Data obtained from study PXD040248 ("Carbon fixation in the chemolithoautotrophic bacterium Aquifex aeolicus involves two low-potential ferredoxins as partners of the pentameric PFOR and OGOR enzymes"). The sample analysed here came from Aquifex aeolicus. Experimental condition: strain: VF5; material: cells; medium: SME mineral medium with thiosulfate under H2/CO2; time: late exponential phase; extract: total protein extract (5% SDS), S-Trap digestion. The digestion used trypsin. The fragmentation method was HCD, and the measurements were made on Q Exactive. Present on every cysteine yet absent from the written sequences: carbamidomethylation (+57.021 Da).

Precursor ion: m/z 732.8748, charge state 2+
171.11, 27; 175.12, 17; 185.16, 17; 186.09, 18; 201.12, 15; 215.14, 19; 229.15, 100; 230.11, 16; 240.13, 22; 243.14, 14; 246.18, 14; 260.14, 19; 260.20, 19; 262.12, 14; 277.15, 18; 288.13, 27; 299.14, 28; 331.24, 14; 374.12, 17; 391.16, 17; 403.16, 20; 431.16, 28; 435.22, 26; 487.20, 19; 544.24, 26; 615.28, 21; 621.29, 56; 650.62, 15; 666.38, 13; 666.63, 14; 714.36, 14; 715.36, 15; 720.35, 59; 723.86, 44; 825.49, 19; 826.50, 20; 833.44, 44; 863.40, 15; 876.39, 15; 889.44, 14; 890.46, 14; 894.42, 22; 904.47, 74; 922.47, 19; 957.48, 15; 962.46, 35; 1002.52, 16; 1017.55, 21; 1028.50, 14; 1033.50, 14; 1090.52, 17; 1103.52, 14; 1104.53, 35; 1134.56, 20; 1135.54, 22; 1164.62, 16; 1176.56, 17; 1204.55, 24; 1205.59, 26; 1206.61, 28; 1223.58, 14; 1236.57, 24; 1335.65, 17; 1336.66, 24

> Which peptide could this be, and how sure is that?
QGDFLAIVGESGSGK
Probability: 90%

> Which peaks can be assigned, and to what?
{"y(10)": 904.47, "y(8)": 720.35, "y(7)": 621.29, "y(9)": 833.44, "precursor-H2O^2": 723.86, "b(4)-NH3": 431.16, "b(5)-NH3": 544.24, "y(5)": 435.22, "y(14)": 1336.66, "b(6)-NH3": 615.28, "y(11)": 1017.55, "b(2)": 186.09, "y(12)": 1164.62}